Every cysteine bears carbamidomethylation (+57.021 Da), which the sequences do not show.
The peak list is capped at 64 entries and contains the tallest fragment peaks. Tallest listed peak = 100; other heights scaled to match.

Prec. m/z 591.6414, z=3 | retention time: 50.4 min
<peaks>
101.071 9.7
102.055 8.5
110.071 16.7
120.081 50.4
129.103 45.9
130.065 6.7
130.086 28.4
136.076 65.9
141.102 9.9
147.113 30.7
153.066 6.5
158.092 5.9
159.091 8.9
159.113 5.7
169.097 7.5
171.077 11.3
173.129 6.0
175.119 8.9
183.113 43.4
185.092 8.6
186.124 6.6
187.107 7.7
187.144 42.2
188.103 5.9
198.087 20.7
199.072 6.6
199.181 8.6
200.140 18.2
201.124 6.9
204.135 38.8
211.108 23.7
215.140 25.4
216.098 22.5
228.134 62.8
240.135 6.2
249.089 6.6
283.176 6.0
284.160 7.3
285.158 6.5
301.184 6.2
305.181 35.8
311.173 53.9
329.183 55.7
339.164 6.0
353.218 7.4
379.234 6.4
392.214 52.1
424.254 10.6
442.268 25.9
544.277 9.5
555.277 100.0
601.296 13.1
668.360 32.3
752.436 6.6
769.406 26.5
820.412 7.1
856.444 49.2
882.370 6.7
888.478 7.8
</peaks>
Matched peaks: 147.11 -> y1, 204.14 -> y2, 305.18 -> y3, 392.21 -> y4, 555.28 -> y5, 668.36 -> y6, 769.41 -> y7, 856.44 -> y8, 228.13 -> b2, 329.18 -> b3, 442.27 -> b4, 129.10 -> y1-H2O, 130.09 -> y1-NH3, 186.12 -> y2-H2O, 187.11 -> y2-NH3, 211.11 -> b2-NH3, 311.17 -> b3-H2O, 424.25 -> b4-H2O, 752.44 -> b7-H2O, 200.14 -> a2, 301.18 -> a3, 187.14 -> int. TI-CO, 188.10 -> int. NT-CO, 198.09 -> int. NT-H2O, 215.14 -> int. TI, 216.10 -> int. NT, 249.09 -> int. TM[Oxidation], 136.08 -> imm(Y)
Peptide matches: {"LNTILNTM[Oxidation]STIYSTGK": "99%"}
Modified residues: oxidation on M8; Calculated mass: 1771.9026 Da; Precursor mass error: -0.1 ppm; Cleavages seen: 11 of 15; Source protein: Angiotensin-converting enzyme 2 (ACE2, Q9BYF1); Location: 116-131; Species: Homo sapiens; Observed mass: 1771.902 Da; Residues whose order the peaks leave open: L1-N2, L5-M8

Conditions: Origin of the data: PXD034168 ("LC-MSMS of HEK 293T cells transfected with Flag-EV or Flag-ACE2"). In terms of species, the sample is from Homo sapiens. Sample details: strain: HEK293T; material: cell lysate; genotype: Flag-ACE2 overexpression; treatment: bait: Flag-ACE2; extract: anti-FLAG M2 immunoprecipitation, whole gel lane. The peptides come from proteins digested with trypsin. How were the spectra acquired? On Q Exactive HF, using HCD.